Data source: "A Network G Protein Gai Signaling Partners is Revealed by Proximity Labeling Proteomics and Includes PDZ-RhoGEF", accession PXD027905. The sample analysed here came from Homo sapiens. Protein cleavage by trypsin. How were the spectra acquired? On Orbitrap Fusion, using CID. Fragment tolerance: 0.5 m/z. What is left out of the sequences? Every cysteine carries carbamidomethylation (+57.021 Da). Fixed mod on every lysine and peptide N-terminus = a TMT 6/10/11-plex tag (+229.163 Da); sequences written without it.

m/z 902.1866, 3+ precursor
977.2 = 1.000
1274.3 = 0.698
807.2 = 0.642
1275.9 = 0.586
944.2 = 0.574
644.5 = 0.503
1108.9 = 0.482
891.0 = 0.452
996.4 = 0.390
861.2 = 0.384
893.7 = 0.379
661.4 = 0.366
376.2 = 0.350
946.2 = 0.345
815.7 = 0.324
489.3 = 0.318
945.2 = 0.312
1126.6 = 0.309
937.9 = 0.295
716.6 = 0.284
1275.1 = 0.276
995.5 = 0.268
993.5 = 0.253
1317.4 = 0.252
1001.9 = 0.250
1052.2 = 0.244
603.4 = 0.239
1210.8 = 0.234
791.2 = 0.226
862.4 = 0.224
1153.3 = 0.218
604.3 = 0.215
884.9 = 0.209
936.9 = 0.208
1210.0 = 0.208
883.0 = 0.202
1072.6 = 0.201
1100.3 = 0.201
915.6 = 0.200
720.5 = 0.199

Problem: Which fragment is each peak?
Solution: y1 +K at 376.2 | y2 +I at 489.3 | y3 +N at 603.4 | y4 +L at 716.6 | y5 +V at 815.7 | y12++ at 993.5 | b4 at 720.5 | b6 +YL at 996.4 | b12++ at 995.5 | b14++ +LN at 1108.9 | y7++ or b8++ at 644.5 | b11-NH3++ or b11-H2O++ at 936.9

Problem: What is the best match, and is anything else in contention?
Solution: TFLEYLEYEKDVLNIK
Assignment confidence: confident
Other contenders: none

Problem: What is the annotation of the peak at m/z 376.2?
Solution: The ion observed at m/z 376.2 is y1. It represents the last residue (K), charge 1+.

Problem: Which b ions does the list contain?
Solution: b4, b6, b12 and b14.